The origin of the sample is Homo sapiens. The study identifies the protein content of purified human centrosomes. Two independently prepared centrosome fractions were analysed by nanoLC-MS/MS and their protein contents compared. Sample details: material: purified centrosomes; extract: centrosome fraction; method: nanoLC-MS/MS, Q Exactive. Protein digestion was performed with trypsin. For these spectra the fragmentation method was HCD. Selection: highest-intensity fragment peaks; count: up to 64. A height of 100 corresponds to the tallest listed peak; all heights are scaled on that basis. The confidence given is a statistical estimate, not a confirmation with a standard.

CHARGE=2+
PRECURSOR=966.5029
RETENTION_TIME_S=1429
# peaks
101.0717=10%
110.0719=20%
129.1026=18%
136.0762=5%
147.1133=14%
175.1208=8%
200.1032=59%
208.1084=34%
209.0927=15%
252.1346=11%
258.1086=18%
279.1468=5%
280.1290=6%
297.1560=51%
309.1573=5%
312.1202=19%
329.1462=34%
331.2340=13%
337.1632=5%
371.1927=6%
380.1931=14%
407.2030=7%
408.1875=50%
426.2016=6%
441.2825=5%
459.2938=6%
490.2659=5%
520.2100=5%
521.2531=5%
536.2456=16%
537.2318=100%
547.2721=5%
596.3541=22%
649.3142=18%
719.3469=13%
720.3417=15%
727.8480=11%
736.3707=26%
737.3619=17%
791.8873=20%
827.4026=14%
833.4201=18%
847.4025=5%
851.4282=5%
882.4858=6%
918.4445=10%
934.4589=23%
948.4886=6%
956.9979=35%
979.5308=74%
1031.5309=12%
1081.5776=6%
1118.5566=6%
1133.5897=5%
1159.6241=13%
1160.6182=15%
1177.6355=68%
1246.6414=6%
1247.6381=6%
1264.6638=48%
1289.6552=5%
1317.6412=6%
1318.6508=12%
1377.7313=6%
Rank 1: QPAQELSPTPGGTAHQALK picked at isotope +1
ID confidence: 0.90
Mods: none
Formula: C83H135N25O28
Cleavages seen: 10 of 18
Observed mass: 1930.991 Da (M+1 peak)
Residues whose order the peaks leave open: Q1-A3, Q4-L6, G11-A14, A17-L18
Assignments: 101.07 = a1 | 110.07 = imm. H | 129.10 = y1-H2O | 147.11 = y1 | 200.10 = int AQ | 208.11 = b2-H2O | 209.09 = b2-NH3 | 258.11 = int QE | 279.15 = b3-H2O | 280.13 = b3-NH3 | 297.16 = b3 | 329.15 = int AQE | 331.23 = y3 | 337.16 = int AHQ | 371.19 = int QEL | 407.20 = b4-H2O | 408.19 = b4-NH3 | 426.20 = int PAQE | 441.28 = y4-H2O | 459.29 = y4 | 490.27 = y10^2 | 536.25 = b5-H2O | 537.23 = b5-NH3 | 596.35 = y5 | 727.85 = b15-H2O^2 | 736.37 = b7-H2O | 791.89 = b16-H2O^2 | 827.40 = b17-H2O^2 | 833.42 = b8-H2O | 851.43 = b8 | 882.49 = y9 | 934.46 = b9-H2O | 957.00 = p-H2O^2 | 979.53 = y10 | 1031.53 = b10-H2O | 1159.62 = y12-H2O | 1160.62 = y12-NH3 | 1177.64 = y12 | 1246.64 = y13-H2O | 1247.64 = y13-NH3 | 1264.66 = y13 | 1317.64 = b14-H2O | 1318.65 = b14-H2O iso1